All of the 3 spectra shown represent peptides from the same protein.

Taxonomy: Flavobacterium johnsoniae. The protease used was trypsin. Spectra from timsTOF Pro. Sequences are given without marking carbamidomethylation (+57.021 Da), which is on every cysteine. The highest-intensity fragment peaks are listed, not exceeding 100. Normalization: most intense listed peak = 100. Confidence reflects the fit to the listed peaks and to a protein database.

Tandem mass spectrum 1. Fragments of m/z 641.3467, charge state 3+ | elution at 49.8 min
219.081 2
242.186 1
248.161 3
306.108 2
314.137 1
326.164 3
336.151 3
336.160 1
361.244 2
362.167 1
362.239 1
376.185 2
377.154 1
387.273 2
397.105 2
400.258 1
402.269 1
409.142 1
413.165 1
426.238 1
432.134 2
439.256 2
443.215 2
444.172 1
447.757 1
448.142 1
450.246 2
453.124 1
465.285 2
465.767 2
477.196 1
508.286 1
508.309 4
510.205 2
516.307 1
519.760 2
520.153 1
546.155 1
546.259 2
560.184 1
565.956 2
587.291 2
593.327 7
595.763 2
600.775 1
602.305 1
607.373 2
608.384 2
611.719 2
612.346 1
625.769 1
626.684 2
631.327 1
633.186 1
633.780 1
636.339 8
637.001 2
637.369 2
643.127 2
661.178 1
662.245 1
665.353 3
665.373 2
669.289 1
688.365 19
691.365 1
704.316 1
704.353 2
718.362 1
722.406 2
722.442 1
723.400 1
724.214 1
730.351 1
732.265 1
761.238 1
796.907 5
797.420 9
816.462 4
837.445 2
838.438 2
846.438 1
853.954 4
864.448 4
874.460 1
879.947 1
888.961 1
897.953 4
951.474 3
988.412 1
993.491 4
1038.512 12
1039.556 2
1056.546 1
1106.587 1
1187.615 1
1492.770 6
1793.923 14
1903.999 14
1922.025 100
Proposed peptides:
1. KSLTYAAQ[Deamidated]ELKGDELVR - 98%
Identified fragments: 387.27 = y3; 443.22 = AQ[Deamidated]EL internal; 516.31 = y4; 593.33 = b5; 665.35 = y12++; 688.37 = y6; 797.42 = y14++; 816.46 = y7; 846.44 = b8-H2O; 853.95 = y15++; 864.45 = b8; 874.46 = b16++; 888.96 = y16-NH3++; 993.49 = b9; 1106.59 = b10; 1187.62 = y10; 1492.77 = y13; 1793.92 = y16; 1922.03 = p

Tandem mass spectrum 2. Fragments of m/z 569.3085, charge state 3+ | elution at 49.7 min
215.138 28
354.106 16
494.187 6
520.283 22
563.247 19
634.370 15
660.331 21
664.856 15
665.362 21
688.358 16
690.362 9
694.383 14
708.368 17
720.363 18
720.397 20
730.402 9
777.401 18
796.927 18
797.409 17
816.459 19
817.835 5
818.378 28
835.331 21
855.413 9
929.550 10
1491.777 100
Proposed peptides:
1. LTYAAQELKGDELVR - 99%
Identified fragments: 215.14 = b2; 520.28 = b5; 660.33 = b12++; 664.86 = y12++; 665.36 = y12++ iso1; 688.36 = y6; 708.37 = b13-NH3++; 796.93 = y14++; 816.46 = y7; 929.55 = y8; 1491.78 = y13

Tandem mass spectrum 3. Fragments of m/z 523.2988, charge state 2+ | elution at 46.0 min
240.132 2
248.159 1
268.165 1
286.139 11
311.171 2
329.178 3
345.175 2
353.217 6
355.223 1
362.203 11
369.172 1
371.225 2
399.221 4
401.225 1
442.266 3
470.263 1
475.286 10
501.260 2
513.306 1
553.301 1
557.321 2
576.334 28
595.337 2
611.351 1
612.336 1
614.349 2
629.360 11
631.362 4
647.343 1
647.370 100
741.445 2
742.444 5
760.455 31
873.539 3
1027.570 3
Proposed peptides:
1. GDLIATINTK - 99%
Identified fragments: 248.16 = y2; 286.14 = b3; 345.18 = y3-NH3; 362.20 = y3; 399.22 = b4; 442.27 = a5; 470.26 = b5; 475.29 = y4; 553.30 = b6-H2O; 576.33 = y5; 629.36 = y6-H2O; 647.37 = y6; 742.44 = y7-H2O; 760.46 = y7; 873.54 = y8

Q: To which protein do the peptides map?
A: TonB-linked outer membrane protein, SusC/RagA family (SAMN05444388_10228, A0A1M5IBV6).

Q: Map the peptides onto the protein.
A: KSLTYAAQELKGDELVR (115-131), LTYAAQELKGDELVR (117-131), GDLIATINTK (504-513).

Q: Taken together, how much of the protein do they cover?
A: 27 of 1010 residues (3%).